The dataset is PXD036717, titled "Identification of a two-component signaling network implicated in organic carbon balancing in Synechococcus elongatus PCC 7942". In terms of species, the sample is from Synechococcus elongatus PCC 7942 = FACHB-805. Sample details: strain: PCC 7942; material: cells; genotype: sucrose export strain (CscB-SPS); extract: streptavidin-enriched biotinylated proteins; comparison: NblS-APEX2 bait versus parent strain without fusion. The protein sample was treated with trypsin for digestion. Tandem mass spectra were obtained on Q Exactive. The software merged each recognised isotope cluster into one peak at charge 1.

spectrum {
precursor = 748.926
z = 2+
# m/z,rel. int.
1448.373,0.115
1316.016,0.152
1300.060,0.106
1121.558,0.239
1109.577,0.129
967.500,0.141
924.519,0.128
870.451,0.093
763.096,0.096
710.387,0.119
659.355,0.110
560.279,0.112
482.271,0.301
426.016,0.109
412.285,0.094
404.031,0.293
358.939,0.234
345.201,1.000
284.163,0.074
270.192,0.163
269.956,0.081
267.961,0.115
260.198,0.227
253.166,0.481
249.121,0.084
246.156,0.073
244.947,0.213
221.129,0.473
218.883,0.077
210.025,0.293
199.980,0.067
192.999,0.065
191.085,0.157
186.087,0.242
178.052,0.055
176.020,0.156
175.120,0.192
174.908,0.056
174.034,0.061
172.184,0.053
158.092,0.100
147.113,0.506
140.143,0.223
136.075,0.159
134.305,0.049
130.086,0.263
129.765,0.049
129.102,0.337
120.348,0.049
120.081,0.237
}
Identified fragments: 147.113 = y1 +K, 260.198 = y2 +I, 270.192 = b2 +LR, 482.271 = b4 +PD, 710.387 = b6 +ID, 924.519 = b8 +LT, 129.102 = y1-18, 130.086 = y1-17, 253.166 = b2-17
First choice: LRPDIDLTQGQIK
Est. probability: 99%
Lower-ranked matches: none close
Elemental formula: C65H113N19O21; Explained intensity: 28%; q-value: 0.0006; Protein's organism: Synechococcus elongatus; Order not fixed by the main ion series: L1-R2, P3-D4, I5-D6, L7-T8, Q9-Q11